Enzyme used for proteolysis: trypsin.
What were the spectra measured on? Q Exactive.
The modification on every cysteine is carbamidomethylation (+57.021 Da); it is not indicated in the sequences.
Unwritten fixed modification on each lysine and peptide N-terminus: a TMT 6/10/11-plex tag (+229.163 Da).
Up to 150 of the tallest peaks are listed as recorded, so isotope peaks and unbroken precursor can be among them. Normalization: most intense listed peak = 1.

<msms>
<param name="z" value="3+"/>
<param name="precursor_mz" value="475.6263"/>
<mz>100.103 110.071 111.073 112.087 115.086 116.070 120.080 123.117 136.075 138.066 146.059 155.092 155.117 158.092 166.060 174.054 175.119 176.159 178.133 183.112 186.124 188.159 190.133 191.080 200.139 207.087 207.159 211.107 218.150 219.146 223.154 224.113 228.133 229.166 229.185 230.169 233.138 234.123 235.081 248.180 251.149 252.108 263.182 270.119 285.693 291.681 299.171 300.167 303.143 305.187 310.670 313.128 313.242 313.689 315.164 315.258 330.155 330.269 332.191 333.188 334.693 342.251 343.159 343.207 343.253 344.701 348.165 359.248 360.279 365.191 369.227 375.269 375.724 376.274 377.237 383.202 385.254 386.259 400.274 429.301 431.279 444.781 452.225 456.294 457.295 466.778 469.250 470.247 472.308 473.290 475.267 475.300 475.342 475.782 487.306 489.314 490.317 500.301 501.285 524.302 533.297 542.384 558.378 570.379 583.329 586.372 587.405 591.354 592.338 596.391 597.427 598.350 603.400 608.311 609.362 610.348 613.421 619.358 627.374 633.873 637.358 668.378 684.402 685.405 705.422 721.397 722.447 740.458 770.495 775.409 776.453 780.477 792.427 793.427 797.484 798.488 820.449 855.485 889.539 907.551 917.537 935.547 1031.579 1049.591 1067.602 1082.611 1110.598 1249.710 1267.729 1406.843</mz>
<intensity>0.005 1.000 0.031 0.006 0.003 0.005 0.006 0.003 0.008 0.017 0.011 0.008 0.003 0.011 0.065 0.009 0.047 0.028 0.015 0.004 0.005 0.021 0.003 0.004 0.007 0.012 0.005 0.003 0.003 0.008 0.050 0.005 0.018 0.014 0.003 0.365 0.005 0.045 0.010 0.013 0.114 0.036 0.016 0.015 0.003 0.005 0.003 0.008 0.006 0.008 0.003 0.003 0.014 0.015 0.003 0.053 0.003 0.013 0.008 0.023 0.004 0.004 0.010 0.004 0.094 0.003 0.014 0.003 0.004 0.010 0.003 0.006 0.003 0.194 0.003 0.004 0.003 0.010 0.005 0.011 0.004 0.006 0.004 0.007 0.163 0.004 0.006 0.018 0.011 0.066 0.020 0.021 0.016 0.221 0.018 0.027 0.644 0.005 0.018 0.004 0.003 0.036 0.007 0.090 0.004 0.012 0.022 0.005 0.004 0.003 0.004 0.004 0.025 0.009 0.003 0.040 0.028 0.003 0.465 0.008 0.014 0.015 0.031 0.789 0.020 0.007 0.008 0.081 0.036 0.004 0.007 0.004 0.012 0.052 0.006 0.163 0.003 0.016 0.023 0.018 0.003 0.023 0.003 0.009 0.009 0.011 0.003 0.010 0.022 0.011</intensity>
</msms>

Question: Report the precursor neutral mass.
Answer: With 1.00728 as the proton mass, (m/z − 1.00728) × 3 = 1423.857 Da.

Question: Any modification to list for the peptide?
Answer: Modifications to report: none.

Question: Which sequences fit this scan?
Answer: INLDLHNK
How sure: high, 99%

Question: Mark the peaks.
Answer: 110.071 [immonium H], 685.405 [b4], 490.317 [y2], 627.374 [y3], 230.169 [cleaved tag], 376.274 [y1], 457.295 [b2], 798.488 [b5], 251.149 [internal LH], 343.253 [b1], 570.379 [b3], 740.458 [y4], 473.290 [y2-NH3], 315.258 [a1], 223.154 [internal LH-CO], 610.348 [y3-NH3], 542.384 [a3], 252.108 [internal HN], 770.495 [a5], 111.073 [immonium H isotope], 935.547 [b6], 228.133 [internal NL], 907.551 [a6], 855.485 [y5], 668.378 [b4-NH3], 1082.611 [y7], 472.308 [y2-H2O], 429.301 [a2], 343.159 [internal NLD], 365.191 [internal LHN], 1049.591 [b7], 722.447 [y4-H2O], 200.139 [internal NL-CO], 224.113 [internal HN-CO], 780.477 [b5-H2O], 609.362 [y3-H2O], 359.248 [y1-NH3], 917.537 [b6-H2O], 1031.579 [b7-H2O], 533.297 [y7-NH3++]

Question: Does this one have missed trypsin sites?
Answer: None were missed.

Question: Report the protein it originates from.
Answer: FYVE-type domain-containing protein (NEMVEDRAFT_v1g93364, A7RU81), residues 71 to 78.

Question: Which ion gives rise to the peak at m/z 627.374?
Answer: m/z 627.374 corresponds to y3, i.e. the last 3 residues (HNK), charge 1+.

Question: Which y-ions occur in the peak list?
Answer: y1, y2, y3, y4, y5 and y7.